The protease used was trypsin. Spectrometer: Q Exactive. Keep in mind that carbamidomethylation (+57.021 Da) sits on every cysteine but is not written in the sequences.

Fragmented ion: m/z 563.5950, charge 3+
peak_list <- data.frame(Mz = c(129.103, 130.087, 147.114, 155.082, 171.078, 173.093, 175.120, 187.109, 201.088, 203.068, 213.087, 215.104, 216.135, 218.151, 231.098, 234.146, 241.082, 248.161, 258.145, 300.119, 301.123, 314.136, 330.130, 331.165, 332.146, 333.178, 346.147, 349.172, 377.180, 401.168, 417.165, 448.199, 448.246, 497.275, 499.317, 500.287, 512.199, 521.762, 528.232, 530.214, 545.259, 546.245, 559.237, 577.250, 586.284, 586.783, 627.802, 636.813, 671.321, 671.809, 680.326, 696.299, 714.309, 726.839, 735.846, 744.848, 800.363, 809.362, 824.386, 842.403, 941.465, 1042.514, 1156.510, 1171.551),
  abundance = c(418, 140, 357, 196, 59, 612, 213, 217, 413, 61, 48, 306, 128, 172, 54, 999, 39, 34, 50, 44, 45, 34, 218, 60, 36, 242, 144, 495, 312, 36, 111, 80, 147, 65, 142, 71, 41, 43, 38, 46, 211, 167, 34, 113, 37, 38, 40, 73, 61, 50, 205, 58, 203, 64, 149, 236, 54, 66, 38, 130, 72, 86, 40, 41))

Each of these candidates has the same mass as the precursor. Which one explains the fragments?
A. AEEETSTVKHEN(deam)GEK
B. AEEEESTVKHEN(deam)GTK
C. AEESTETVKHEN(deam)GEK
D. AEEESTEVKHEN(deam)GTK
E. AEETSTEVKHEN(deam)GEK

Selected: C, AEESTETVKHEN(deam)GEK.

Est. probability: 99%
Peaks accounted for: y1 = 147.114, y3 = 333.178, y4 = 448.199, y5 = 577.250, y6 = 714.309, y7 = 842.403, y8 = 941.465, y9 = 1042.514, y9++ = 521.762, y10 = 1171.551, y10++ = 586.284, y11++ = 636.813, y12++ = 680.326, y13++ = 744.848, y14++ = 809.362, b2 = 201.088, b3 = 330.130, b4 = 417.165, y1-H2O = 129.103, y1-NH3 = 130.087, y2-H2O = 258.145, y5-H2O = 559.237, y6-H2O = 696.299, y7-H2O = 824.386, y11-H2O++ = 627.802, y12-H2O++ = 671.321, y12-NH3++ = 671.809, y13-H2O++ = 735.846, y14-H2O++ = 800.363, a2 = 173.093, int. TE-H2O = 213.087, int. TE = 231.098, int. TET-H2O = 314.136, int. TET = 332.146, y10++ isotope = 586.783